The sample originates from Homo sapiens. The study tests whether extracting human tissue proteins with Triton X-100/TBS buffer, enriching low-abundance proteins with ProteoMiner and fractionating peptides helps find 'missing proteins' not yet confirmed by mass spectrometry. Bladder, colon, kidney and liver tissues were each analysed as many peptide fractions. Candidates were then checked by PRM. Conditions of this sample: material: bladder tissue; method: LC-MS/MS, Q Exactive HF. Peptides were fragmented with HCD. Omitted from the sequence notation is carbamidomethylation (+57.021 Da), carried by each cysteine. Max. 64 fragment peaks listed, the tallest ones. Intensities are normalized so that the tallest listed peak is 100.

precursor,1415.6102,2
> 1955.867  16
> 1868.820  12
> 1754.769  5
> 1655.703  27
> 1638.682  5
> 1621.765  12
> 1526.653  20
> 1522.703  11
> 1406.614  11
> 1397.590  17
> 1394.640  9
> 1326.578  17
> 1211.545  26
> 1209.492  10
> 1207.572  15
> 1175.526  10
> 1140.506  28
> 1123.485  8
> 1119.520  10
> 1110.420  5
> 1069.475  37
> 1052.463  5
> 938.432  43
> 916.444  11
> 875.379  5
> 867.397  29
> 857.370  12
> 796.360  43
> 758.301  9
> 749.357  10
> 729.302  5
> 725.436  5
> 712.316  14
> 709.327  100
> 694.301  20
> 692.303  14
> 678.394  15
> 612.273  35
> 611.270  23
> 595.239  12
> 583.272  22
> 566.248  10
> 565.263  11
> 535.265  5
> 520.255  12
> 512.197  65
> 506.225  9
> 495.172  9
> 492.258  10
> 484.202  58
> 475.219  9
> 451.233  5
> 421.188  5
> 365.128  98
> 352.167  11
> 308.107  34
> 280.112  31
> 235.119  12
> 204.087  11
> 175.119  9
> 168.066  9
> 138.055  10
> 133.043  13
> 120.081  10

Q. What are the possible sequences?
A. CFGFVTYSNVEEADAAMAASPHAVDGN
ID confidence: 0.99

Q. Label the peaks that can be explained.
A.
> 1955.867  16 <y(20)>
> 1868.820  12 <y(19)>
> 1754.769  5 <y(18)>
> 1655.703  27 <y(17)>
> 1638.682  5 <y(17)-NH3>
> 1621.765  12 <unknown>
> 1526.653  20 <y(16)>
> 1522.703  11 <unknown>
> 1406.614  11 <precursor-H2O^2>
> 1397.590  17 <unknown>
> 1394.640  9 <unknown>
> 1326.578  17 <y(14)>
> 1211.545  26 <y(13)>
> 1209.492  10 <unknown>
> 1207.572  15 <unknown>
> 1175.526  10 <b(10)>
> 1140.506  28 <y(12)>
> 1123.485  8 <y(12)-NH3>
> 1119.520  10 <unknown>
> 1110.420  5 <unknown>
> 1069.475  37 <y(11)>
> 1052.463  5 <y(11)-NH3>
> 938.432  43 <y(10)>
> 916.444  11 <unknown>
> 875.379  5 <b(7)>
> 867.397  29 <y(9)>
> 857.370  12 <b(7)-H2O>
> 796.360  43 <y(8)>
> 758.301  9 <unknown>
> 749.357  10 <unknown>
> 729.302  5 <unknown>
> 725.436  5 <unknown>
> 712.316  14 <b(6)>
> 709.327  100 <y(7)>
> 694.301  20 <b(6)-H2O>
> 692.303  14 <y(7)-NH3>
> 678.394  15 <unknown>
> 612.273  35 <y(6)>
> 611.270  23 <b(5)>
> 595.239  12 <y(6)-NH3>
> 583.272  22 <a(5)>
> 566.248  10 <unknown>
> 565.263  11 <unknown>
> 535.265  5 <unknown>
> 520.255  12 <internal PHAVD>
> 512.197  65 <b(4)>
> 506.225  9 <unknown>
> 495.172  9 <unknown>
> 492.258  10 <unknown>
> 484.202  58 <a(4)>
> 475.219  9 <y(5)>
> 451.233  5 <internal FGFV>
> 421.188  5 <unknown>
> 365.128  98 <b(3)>
> 352.167  11 <internal FGF>
> 308.107  34 <b(2)>
> 280.112  31 <a(2)>
> 235.119  12 <internal PH>
> 204.087  11 <unknown>
> 175.119  9 <unknown>
> 168.066  9 <unknown>
> 138.055  10 <unknown>
> 133.043  13 <a(1)>
> 120.081  10 <imm. F>

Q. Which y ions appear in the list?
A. y5, y6, y7, y8, y9, y10, y11, y12, y13, y14, y16, y17, y18, y19 and y20.

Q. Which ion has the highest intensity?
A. m/z 709.327 is due to y(7), that is, the last 7 residues (PHAVDGN), charge 1+.

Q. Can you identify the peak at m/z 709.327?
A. Peak m/z 709.327 -> y(7): the last 7 residues (PHAVDGN), charge 1+.

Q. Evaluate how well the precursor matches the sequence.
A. The calculated m/z equals 1415.6078; accordingly, the error equals +1.7 ppm.